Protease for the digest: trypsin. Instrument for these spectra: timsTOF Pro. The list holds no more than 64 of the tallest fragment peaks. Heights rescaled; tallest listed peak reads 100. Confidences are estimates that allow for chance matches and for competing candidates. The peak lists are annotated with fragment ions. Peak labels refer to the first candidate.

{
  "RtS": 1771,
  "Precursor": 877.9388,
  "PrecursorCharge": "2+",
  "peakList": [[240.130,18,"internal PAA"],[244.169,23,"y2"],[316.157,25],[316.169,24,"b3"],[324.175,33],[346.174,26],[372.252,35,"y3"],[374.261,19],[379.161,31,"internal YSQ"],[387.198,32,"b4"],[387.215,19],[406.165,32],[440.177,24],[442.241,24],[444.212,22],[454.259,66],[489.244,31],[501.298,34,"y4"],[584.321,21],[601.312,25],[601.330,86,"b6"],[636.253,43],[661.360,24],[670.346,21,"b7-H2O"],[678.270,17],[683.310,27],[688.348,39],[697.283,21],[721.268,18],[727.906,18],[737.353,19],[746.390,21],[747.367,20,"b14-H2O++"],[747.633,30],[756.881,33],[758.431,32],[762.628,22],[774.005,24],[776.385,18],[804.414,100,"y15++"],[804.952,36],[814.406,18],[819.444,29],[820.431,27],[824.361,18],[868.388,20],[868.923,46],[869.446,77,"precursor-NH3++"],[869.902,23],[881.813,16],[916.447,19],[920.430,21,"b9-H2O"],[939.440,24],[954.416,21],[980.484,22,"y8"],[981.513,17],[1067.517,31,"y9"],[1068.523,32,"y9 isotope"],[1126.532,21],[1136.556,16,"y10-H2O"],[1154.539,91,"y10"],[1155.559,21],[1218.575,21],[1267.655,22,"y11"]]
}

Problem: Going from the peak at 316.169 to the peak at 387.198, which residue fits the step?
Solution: The gap comes to 71.029. The residue that fits is alanine (A), residue mass 71.037.

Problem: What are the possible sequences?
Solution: FPAATLSSYSQTEKPK (very strong)

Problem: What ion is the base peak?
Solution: m/z 804.414 is identified as y15++, representing the last 15 residues (PAATLSSYSQTEKPK), charge 2+.

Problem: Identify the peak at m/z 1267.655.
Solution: Assignment for m/z 1267.655: y11, i.e. the last 11 residues (LSSYSQTEKPK), charge 1+.

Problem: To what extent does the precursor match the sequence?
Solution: The calculated m/z comes out at 877.9516, for an error of -14.6 ppm.